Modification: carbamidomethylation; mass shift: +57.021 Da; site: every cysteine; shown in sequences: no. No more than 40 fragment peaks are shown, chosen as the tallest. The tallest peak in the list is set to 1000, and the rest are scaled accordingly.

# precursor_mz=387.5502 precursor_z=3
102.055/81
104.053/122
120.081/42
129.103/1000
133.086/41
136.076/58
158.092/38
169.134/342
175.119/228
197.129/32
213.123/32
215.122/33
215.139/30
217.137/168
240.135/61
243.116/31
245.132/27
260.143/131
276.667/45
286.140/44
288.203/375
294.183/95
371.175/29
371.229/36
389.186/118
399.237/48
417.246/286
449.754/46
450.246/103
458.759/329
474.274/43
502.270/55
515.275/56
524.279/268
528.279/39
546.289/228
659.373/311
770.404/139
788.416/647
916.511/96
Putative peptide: LMKELEEIR
Conf.: 80%
Close rivals: LMKELEELR (15%)
Measured neutral mass: 1159.629 Da
Interpreted peaks (top candidate): 102.06 (immonium E) | 104.05 (immonium M) | 158.09 (y(1)-NH3) | 175.12 (y(1)) | 217.14 (a(2)) | 245.13 (b(2)) | 260.14 (int MK) | 288.20 (y(2)) | 371.18 (int MKE-H2O) | 371.23 (int KEL) | 389.19 (int MKE) | 399.24 (y(3)-H2O) | 417.25 (y(3)) | 449.75 (y(7)-H2O 2+) | 450.25 (y(7)-NH3 2+) | 458.76 (y(7) 2+) | 474.27 (a(4)) | 502.27 (b(4)) | 515.28 (y(8)-H2O 2+) | 524.28 (y(8) 2+) | 528.28 (y(4)-H2O) | 546.29 (y(4)) | 659.37 (y(5)) | 770.40 (y(6)-H2O) | 788.42 (y(6)) | 916.51 (y(7))

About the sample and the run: The specimen is from Homo sapiens. Sample conditions: strain: K562; material: cytoplasmic fraction; extract: total protein; method: nanoLC-MS/MS Q Exactive Plus, data-dependent. Frag. method: HCD.